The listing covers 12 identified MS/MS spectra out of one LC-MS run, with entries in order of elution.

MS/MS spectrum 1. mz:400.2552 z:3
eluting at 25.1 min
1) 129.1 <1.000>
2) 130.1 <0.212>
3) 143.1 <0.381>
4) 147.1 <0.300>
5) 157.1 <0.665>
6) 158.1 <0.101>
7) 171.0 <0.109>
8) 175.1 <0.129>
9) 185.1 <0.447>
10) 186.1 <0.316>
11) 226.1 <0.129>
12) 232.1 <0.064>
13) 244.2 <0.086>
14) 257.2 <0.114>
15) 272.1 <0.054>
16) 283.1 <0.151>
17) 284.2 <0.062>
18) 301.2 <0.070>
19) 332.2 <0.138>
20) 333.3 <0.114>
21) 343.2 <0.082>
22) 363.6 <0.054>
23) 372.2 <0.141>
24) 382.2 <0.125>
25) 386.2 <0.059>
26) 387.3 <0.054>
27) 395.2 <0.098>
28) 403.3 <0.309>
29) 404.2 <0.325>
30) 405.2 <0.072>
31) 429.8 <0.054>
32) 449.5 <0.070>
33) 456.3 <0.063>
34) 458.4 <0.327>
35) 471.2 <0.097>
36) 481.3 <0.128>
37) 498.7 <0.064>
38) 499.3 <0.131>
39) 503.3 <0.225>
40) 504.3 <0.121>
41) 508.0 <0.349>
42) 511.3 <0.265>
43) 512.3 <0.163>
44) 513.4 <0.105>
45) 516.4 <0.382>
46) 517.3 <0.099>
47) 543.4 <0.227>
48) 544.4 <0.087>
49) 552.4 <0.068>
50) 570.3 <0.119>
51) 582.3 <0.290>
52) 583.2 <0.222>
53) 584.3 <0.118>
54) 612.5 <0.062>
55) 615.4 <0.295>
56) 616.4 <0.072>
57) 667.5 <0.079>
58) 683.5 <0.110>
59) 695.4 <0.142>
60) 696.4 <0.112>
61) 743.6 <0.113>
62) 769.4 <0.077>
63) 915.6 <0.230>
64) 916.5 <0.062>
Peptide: LAVGDKVIAGKK
Probability: 0.99
Could also be: none
Fragment annotation: y1 (147.1), y3 (332.2), y4 (403.3), y5 (516.4), y6 (615.4), y7 (743.6), y7(2+) (372.2), y8(2+) (429.8), y9 (915.6), y9(2+) (458.4), y10(2+) (508.0), y11(2+) (543.4), b2 (185.1), b5 (456.3), b7 (683.5), y1-H2O (129.1), y2-H2O (257.2), y4-NH3 (386.2), a2 (157.1), y5+i (517.3), y6+i (616.4), y9+i (916.5)

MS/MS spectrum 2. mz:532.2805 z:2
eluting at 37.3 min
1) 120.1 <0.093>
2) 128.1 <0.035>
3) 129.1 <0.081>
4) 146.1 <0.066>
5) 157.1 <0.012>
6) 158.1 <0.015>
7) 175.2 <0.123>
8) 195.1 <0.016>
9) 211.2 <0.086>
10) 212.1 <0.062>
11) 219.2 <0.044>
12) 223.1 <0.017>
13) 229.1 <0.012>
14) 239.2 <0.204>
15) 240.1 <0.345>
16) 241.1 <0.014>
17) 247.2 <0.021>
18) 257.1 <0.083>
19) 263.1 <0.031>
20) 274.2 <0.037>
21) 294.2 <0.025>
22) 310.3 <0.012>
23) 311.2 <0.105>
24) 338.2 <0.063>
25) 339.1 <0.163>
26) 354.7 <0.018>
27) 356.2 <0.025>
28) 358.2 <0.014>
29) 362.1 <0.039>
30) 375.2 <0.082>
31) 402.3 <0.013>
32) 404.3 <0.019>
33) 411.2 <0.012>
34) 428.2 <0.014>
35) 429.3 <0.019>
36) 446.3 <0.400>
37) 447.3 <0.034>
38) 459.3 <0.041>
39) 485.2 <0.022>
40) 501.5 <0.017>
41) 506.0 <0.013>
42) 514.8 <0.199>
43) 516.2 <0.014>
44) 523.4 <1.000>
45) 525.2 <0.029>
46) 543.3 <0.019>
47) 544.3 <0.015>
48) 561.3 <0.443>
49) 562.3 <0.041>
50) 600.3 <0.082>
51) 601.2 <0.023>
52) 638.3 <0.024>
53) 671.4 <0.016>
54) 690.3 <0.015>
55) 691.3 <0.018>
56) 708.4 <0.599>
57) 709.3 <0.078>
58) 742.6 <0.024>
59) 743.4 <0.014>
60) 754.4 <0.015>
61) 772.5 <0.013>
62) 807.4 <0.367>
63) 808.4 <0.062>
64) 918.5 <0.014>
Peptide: QQVFDATVR
Probability: 0.99
Could also be: none
Fragment annotation: y1 (175.2), y2 (274.2), y3 (375.2), y4 (446.3), y5 (561.3), y6 (708.4), y7 (807.4), b2 (257.1), b3 (356.2), y8-H2O(2+) (459.3), b2-H2O (239.2), b2-NH3 (240.1), b3-H2O (338.2), b3-NH3 (339.1), b4-H2O (485.2), b5-H2O (600.3), prec-H2O(2+) (523.4), imm F (120.1), y4+i (447.3), y5+i (562.3), y6+i (709.3), y7+i (808.4)

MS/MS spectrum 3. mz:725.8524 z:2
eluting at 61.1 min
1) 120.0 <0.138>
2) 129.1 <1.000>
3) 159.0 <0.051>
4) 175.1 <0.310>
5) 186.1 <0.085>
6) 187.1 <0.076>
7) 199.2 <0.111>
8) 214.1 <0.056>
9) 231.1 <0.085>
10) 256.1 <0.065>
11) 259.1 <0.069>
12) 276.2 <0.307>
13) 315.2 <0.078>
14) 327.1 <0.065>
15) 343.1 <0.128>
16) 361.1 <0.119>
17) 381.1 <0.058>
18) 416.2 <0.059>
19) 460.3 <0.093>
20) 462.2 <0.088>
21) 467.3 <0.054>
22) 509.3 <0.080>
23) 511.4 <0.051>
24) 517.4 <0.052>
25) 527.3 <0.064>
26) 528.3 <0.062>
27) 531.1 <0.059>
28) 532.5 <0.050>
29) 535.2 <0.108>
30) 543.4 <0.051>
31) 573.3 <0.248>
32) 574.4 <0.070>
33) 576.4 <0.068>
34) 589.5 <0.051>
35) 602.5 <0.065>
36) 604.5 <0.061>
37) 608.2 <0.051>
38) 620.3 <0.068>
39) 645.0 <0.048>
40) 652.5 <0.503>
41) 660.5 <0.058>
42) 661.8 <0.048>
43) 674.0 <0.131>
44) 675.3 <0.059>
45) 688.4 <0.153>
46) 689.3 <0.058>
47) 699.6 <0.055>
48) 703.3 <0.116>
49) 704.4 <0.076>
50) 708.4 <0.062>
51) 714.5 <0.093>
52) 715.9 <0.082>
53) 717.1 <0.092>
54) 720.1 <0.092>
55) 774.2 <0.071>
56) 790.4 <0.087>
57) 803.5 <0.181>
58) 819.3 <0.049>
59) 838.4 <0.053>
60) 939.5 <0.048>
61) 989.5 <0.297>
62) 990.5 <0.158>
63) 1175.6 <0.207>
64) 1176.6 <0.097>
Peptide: FKGEWDDLVADR
Probability: 0.99
Could also be: none
Fragment annotation: y1 (175.1), y3 (361.1), y4 (460.3), y5 (573.3), y6 (688.4), y7 (803.5), y8 (989.5), y10 (1175.6), y11(2+) (652.5), b2 (276.2), b4 (462.2), y3-H2O (343.1), b2-NH3 (259.1), b3-H2O (315.2), a5 (620.3), prec-H2O(2+) (717.1), imm W (159.0), y5+i (574.4), y6+i (689.3), y8+i (990.5), y10+i (1176.6)

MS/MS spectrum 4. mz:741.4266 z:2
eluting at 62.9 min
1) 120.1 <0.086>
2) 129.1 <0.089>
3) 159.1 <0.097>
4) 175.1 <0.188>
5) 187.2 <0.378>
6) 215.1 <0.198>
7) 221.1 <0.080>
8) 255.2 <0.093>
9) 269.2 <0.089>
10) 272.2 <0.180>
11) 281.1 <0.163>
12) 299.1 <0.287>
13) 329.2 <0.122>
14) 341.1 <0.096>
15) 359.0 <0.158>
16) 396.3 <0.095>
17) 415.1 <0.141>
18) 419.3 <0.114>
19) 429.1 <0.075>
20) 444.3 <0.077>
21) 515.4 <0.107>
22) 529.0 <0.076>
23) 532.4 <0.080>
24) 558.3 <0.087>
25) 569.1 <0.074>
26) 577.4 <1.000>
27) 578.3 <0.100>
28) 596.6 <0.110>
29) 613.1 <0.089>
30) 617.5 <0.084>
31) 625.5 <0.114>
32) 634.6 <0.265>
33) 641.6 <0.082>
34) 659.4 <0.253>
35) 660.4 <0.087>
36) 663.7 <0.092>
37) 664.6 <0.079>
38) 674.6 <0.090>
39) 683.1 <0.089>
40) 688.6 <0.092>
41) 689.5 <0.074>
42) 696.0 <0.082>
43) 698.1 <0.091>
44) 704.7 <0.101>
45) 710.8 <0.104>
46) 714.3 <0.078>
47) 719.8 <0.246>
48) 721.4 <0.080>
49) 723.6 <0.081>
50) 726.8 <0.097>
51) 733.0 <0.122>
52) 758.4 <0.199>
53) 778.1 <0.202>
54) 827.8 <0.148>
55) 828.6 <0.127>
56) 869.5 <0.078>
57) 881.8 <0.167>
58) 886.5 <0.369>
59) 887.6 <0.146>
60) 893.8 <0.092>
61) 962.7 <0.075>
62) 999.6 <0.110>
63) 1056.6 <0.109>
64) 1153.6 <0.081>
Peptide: TINPGIQVTNGVIR
Probability: 0.99
Could also be: none
Fragment annotation: y1 (175.1), y4 (444.3), y5 (558.3), y6 (659.4), y7 (758.4), y8 (886.5), y9 (999.6), y10 (1056.6), y10(2+) (529.0), y11 (1153.6), y11(2+) (577.4), y12(2+) (634.6), b2 (215.1), b3 (329.2), y8-NH3 (869.5), a2 (187.2), y6+i (660.4), y8+i (887.6)

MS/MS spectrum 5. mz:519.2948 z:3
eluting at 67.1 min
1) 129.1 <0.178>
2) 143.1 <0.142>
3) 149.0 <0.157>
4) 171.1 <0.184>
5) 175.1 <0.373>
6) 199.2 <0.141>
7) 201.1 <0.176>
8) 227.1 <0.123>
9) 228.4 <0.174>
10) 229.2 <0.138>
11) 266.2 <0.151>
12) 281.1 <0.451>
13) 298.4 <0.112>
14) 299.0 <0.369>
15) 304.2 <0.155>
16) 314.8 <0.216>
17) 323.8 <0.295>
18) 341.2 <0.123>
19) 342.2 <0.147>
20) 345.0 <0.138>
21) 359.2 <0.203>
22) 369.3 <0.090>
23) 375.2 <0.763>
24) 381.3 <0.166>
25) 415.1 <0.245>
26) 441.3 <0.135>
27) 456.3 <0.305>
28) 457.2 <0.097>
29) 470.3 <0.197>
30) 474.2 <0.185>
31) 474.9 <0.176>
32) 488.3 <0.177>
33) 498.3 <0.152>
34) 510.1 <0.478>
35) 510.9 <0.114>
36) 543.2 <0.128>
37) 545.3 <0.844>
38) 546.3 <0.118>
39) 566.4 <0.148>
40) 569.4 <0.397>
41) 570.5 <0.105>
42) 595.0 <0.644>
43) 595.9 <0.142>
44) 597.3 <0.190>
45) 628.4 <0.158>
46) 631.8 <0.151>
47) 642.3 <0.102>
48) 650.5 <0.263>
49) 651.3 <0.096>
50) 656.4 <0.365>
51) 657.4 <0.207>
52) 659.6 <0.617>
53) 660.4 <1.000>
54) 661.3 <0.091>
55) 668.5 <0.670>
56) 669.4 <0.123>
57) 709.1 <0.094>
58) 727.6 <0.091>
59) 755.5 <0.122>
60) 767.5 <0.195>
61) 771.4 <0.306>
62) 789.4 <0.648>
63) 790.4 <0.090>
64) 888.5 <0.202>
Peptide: VKLEVVVEDGLAER
Probability: 0.99
Could also be: none
Fragment annotation: y1 (175.1), y2 (304.2), y3 (375.2), y4 (488.3), y5 (545.3), y6 (660.4), y7 (789.4), y8 (888.5), b3 (341.2), b4 (470.3), b5 (569.4), b6 (668.5), b7 (767.5), y6-H2O (642.3), y5+i (546.3), b5+i (570.5), y6+i (661.3), b6+i (669.4), y7+i (790.4)

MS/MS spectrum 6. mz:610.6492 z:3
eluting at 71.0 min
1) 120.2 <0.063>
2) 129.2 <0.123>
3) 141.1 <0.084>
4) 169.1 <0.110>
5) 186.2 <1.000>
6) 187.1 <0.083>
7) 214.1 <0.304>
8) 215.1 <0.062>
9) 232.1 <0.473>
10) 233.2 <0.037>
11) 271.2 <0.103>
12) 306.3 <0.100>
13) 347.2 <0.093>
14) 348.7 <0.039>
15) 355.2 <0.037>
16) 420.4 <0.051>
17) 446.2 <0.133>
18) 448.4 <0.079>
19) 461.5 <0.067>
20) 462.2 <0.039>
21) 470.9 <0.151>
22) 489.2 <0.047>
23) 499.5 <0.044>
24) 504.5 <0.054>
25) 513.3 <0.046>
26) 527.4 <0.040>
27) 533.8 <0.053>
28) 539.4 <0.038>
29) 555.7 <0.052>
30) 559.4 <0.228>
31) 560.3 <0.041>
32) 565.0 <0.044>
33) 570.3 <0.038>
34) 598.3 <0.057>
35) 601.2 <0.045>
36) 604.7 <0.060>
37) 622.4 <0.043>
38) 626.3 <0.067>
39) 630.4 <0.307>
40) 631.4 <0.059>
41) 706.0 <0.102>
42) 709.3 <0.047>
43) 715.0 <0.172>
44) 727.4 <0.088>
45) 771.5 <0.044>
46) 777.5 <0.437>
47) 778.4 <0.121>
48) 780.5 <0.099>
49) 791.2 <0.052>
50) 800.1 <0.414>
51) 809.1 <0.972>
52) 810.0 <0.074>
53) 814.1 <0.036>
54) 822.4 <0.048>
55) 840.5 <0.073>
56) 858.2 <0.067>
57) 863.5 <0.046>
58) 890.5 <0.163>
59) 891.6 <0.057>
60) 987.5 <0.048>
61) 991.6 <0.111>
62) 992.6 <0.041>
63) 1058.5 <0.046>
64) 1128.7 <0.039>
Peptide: NVGMGKDHTLFALVDGR
Probability: 0.99
Could also be: none
Fragment annotation: y2 (232.1), y3 (347.2), y4 (446.2), y5 (559.4), y6 (630.4), y7 (777.5), y8 (890.5), y9 (991.6), y10 (1128.7), y10(2+) (565.0), y11(2+) (622.4), y13(2+) (715.0), y14(2+) (780.5), y15(2+) (809.1), b2 (214.1), b3 (271.2), b8(2+) (420.4), b9(2+) (470.9), b10(2+) (527.4), b15(2+) (800.1), y13-H2O(2+) (706.0), b6-NH3 (570.3), b8-NH3 (822.4), a2 (186.2), imm F (120.2), y5+i (560.3), y6+i (631.4), y7+i (778.4), y8+i (891.6), y9+i (992.6)

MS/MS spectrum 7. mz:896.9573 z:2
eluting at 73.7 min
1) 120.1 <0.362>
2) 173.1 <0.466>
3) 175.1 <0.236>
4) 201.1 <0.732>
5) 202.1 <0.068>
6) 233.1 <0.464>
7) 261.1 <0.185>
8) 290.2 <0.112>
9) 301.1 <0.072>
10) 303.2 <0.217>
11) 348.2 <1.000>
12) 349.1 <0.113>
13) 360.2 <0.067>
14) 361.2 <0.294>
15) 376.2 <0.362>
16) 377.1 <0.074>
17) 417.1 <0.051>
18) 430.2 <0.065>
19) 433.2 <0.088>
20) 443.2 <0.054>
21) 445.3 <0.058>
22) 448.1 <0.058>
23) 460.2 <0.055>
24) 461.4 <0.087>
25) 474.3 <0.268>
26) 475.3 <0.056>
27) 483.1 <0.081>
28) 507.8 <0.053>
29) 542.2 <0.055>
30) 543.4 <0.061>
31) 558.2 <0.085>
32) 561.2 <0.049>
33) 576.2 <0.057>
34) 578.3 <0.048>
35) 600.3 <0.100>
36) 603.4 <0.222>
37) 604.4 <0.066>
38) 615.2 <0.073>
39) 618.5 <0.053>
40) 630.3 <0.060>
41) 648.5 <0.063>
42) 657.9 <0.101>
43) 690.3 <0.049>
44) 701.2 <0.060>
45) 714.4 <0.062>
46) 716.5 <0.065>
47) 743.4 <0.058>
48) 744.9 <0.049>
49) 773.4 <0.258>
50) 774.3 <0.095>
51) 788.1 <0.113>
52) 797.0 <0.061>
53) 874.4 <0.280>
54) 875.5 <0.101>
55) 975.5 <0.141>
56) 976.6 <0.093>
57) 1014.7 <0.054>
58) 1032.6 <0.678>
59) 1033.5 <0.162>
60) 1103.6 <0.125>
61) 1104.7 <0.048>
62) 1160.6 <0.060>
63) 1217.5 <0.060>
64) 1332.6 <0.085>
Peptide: TVFIDGGAGTTGLEIADR
Probability: 0.99
Could also be: none
Fragment annotation: y1 (175.1), y2 (290.2), y3 (361.2), y4 (474.3), y5 (603.4), y6 (716.5), y7 (773.4), y8 (874.4), y9 (975.5), y10 (1032.6), y11 (1103.6), y12 (1160.6), y13 (1217.5), y14 (1332.6), y16(2+) (797.0), b2 (201.1), b3 (348.2), b4 (461.4), b5 (576.2), b7 (690.3), y10-H2O(2+) (507.8), y11-H2O(2+) (543.4), y13-H2O(2+) (600.3), y14-H2O(2+) (657.9), y15-H2O(2+) (714.4), y16-H2O(2+) (788.1), b4-H2O (443.2), b5-H2O (558.2), b6-H2O (615.2), b8-H2O (743.4), a2 (173.1), a4 (433.2), imm F (120.1), y4+i (475.3), y5+i (604.4), y7+i (774.3), y8+i (875.5), y9+i (976.6), y10+i (1033.5), y11+i (1104.7)

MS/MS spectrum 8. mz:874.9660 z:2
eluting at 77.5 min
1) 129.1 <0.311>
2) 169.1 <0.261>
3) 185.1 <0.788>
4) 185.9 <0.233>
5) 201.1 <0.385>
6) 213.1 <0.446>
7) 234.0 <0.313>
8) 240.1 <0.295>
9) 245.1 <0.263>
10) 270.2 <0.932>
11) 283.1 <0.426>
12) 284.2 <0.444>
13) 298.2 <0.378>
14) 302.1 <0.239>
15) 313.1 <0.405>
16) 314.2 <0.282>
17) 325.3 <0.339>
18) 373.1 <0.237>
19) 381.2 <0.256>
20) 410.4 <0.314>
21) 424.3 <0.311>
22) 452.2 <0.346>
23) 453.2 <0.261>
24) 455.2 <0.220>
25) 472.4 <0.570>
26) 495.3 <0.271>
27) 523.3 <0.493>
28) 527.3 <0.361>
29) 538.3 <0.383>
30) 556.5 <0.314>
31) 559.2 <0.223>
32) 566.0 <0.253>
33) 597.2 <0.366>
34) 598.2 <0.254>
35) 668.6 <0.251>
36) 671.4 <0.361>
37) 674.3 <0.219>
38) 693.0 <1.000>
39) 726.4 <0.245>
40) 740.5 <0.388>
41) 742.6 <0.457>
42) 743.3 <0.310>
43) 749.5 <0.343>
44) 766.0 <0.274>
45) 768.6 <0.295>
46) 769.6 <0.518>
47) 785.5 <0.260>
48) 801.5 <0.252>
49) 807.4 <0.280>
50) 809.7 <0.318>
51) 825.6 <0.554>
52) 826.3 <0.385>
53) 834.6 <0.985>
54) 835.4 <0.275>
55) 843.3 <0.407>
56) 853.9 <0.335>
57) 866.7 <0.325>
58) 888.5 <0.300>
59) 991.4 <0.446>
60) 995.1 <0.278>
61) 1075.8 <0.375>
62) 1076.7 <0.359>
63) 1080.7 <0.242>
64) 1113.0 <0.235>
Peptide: VIGMSADPVDKLAAFSK
Probability: 0.99
Could also be: none
Fragment annotation: y2 (234.0), y3 (381.2), y4 (452.2), y5 (523.3), y10 (1075.8), y10(2+) (538.3), y14(2+) (740.5), y16(2+) (825.6), b2 (213.1), b3 (270.2), b6 (559.2), b7 (674.3), y1-H2O (129.1), a2 (185.1), a4 (373.1)

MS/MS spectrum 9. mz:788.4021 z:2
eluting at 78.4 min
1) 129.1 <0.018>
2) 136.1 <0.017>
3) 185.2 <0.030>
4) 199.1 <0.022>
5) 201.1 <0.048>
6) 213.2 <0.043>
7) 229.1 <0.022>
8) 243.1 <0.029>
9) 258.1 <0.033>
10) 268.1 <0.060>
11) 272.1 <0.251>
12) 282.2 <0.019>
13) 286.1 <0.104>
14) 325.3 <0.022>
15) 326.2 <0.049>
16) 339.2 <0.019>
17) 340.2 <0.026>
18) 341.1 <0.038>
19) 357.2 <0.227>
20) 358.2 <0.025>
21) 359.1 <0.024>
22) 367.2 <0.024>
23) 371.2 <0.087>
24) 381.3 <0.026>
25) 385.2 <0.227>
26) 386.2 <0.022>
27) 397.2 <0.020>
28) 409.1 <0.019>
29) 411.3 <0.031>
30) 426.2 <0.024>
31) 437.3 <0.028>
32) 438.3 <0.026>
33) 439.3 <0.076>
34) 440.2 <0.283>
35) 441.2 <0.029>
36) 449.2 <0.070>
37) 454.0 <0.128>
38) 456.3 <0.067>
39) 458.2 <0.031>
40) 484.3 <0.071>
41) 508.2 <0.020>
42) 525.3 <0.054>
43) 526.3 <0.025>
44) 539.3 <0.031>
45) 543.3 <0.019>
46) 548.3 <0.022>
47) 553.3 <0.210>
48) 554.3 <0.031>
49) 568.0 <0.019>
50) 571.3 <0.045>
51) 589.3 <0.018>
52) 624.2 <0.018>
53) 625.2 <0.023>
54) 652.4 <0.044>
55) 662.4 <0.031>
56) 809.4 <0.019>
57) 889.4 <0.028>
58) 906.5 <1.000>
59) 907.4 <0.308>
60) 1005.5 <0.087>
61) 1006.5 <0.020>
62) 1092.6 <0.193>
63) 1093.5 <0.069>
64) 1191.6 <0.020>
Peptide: VGDIVSVPFNVGC[+57.0215]GR
Probability: 0.99
Could also be: none
Fragment annotation: y4 (449.2), y5 (548.3), y6 (662.4), y8 (906.5), y8(2+) (454.0), y9 (1005.5), y10 (1092.6), b3 (272.1), b4 (385.2), b5 (484.3), b6 (571.3), y8-NH3 (889.4), b4-H2O (367.2), b6-H2O (553.3), b7-H2O (652.4), a4 (357.2), a5 (456.3), b4+i (386.2), y8+i (907.4), y9+i (1006.5), y10+i (1093.5)

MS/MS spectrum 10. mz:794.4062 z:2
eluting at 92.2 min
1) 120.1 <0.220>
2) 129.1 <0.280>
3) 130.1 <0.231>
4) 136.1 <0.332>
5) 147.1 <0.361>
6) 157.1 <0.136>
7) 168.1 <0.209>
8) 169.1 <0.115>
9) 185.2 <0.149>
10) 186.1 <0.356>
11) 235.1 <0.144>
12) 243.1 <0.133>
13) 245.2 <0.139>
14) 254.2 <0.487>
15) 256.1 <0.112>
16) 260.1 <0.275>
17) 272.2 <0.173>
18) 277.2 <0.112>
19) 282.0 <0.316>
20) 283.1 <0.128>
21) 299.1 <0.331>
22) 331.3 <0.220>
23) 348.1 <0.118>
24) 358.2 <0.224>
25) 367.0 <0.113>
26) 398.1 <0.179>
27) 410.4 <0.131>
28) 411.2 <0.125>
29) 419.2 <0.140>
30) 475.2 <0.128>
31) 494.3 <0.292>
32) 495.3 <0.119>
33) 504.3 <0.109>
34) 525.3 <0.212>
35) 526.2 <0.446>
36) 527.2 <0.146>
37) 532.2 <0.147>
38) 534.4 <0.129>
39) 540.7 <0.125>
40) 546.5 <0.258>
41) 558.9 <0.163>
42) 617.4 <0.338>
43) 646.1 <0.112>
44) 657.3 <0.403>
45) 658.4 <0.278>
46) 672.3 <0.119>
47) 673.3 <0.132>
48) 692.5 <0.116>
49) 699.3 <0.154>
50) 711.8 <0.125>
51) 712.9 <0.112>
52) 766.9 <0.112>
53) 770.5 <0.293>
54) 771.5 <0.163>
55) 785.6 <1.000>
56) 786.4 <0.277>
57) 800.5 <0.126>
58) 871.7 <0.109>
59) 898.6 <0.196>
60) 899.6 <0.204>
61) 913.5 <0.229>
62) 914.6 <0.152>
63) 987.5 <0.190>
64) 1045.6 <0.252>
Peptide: QGIEDFQLYYALK
Probability: 0.99
Could also be: none
Fragment annotation: y1 (147.1), y2 (260.1), y3 (331.3), y4 (494.3), y5 (657.3), y6 (770.5), y7 (898.6), y8 (1045.6), b2 (186.1), b3 (299.1), y1-H2O (129.1), y2-NH3 (243.1), b2-H2O (168.1), b5-H2O (525.3), b5-NH3 (526.2), b6-H2O (672.3), b6-NH3 (673.3), b8-H2O (913.5), prec-H2O(2+) (785.6), imm F (120.1), imm Y (136.1), y4+i (495.3), b5-NH3+i (527.2), y6+i (771.5), b8-H2O+i (914.6)

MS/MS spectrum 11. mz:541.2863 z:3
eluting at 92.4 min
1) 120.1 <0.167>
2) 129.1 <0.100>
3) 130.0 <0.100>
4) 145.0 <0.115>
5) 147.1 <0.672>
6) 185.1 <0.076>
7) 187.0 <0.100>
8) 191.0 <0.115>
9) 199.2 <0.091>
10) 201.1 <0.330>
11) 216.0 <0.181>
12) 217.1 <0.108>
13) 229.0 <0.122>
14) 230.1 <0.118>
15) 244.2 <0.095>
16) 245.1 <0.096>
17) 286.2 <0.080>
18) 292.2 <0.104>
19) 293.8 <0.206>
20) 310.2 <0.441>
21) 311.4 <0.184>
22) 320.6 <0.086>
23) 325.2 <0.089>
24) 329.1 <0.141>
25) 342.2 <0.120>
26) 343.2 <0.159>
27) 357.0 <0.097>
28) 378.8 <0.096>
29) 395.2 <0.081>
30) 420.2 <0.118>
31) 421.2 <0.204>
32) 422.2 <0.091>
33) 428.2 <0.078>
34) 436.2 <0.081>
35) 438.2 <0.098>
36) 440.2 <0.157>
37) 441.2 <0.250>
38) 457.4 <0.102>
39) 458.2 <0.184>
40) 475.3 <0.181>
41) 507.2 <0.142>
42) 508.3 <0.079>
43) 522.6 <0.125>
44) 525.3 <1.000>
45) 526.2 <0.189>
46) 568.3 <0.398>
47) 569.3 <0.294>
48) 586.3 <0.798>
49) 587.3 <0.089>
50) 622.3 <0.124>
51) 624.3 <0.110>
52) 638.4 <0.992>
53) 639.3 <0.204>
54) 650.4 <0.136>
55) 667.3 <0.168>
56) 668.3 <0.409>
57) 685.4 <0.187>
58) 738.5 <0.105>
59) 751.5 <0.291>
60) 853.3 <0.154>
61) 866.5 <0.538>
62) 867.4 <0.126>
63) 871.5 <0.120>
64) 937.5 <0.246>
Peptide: QTLDQVADILSQYK
Probability: 0.99
Could also be: none
Fragment annotation: y1 (147.1), y2 (310.2), y3 (438.2), y4 (525.3), y5 (638.4), y6 (751.5), y7 (866.5), y8 (937.5), b3 (343.2), b4 (458.2), b5 (586.3), b6 (685.4), b7(2+) (378.8), b8 (871.5), b8(2+) (436.2), y1-H2O (129.1), y2-H2O (292.2), y3-H2O (420.2), y4-H2O (507.2), b3-H2O (325.2), b4-H2O (440.2), b4-NH3 (441.2), b5-H2O (568.3), b6-H2O (667.3), b6-NH3 (668.3), y4+i (526.2), b5+i (587.3), y5+i (639.3), y7+i (867.4)

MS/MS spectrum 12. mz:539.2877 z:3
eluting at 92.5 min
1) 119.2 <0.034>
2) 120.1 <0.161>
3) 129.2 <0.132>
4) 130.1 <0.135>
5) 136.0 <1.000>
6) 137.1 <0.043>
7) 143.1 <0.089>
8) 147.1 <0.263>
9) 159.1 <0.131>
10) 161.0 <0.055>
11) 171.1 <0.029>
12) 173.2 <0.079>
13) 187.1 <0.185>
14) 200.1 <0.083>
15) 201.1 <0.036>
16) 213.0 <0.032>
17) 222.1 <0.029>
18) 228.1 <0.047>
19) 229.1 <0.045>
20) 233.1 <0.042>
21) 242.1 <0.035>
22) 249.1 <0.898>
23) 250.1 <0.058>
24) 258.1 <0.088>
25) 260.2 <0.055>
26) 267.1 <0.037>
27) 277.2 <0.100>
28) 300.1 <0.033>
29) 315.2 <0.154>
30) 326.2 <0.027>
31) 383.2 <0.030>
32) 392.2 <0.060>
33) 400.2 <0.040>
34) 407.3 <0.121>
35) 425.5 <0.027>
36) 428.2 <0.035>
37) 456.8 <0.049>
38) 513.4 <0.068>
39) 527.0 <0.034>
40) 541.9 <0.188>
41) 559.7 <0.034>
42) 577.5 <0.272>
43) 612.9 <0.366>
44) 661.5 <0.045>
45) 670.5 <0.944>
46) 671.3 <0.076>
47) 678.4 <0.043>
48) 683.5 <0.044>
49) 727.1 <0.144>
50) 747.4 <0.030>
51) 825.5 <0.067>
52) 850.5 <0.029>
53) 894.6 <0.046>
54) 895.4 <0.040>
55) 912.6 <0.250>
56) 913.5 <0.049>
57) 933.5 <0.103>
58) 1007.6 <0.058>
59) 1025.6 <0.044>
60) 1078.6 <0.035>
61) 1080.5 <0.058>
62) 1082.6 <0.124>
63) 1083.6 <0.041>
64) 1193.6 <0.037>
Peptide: YIDAAGLSFRDFLK
Probability: 0.99
Could also be: none
Fragment annotation: y1 (147.1), y2 (260.2), y3 (407.3), y5 (678.4), y6 (825.5), y7 (912.6), y7(2+) (456.8), y8 (1025.6), y8(2+) (513.4), y9 (1082.6), y9(2+) (541.9), y10(2+) (577.5), y11(2+) (612.9), y12(2+) (670.5), y13(2+) (727.1), b2 (277.2), b3 (392.2), y1-H2O (129.2), y1-NH3 (130.1), a2 (249.1), imm F (120.1), imm Y (136.0), y7+i (913.5), y9+i (1083.6)

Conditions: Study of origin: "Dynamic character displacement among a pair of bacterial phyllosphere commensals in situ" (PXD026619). Species listed for the study: Rhizobium sp. Leaf68 and Sphingomonas sp. Leaf257. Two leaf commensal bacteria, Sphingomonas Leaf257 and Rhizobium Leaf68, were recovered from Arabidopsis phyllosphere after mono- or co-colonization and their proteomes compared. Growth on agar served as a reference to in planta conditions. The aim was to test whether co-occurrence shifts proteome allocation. The protein sample was treated with trypsin for digestion. Instrument: Orbitrap Fusion; fragmentation: HCD. Fragment m/z values are accurate only to about 0.5.